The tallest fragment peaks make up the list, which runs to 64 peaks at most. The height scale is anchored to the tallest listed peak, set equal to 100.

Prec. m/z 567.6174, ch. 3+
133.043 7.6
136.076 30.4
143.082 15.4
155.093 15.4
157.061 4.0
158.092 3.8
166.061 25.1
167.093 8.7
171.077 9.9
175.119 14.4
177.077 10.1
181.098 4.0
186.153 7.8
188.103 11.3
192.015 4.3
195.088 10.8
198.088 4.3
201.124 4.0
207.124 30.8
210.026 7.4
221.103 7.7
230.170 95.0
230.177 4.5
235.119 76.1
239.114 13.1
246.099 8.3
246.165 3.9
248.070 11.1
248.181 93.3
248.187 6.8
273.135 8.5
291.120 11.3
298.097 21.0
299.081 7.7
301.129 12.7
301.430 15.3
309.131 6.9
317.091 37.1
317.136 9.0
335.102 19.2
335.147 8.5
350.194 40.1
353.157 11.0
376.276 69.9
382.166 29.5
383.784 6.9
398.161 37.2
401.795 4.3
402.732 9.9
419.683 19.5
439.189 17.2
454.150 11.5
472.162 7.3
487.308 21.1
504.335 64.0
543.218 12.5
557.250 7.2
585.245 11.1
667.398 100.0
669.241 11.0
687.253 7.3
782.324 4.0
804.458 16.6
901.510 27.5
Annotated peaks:
y1	376.276
y2	504.335
y3	667.398
y4	804.458
y4++	402.732
y5	901.510
b3	353.157
b6	687.253
y2-NH3	487.308
b2-H2O	198.088
b3-H2O	335.147
b6-H2O	669.241
b7-H2O	782.324
a2	188.103
int C[Carbamidomethyl]SS-H2O	317.091
int C[Carbamidomethyl]SS	335.102
int HC[Carbamidomethyl]SS	472.162
Imm-C(cam)	133.043
Imm-Y	136.076
cleaved tag	230.170
Hits:
- NTHC[Carbamidomethyl]SSLPHYQK[TMT6plex] - 99%
Modified residues: carbamidomethylation on C4 and a TMT 6/10/11-plex tag on K12; Molecular formula: C70[13C]4H114N21[15N]O22S; Precursor error: +0.0 ppm; Bonds covered: 7 of 11; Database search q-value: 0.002; Source protein: Matrin-3 (Matr3, Q8K310); Protein positions: 817-828; Species: Mus musculus; Residues the ladder does not order: N1-H3, C4-S6

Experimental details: The sample originates from Mus musculus. The sample: run type: fraction series; material: hippocampus; time: 12 months of age; extract: RIPA-insoluble fraction (8 M urea, 2% SDS); tmt mix: wild type and N40K transgenic; fraction: 33. The proteins were cleaved with trypsin. Measured on Q Exactive HF (HCD).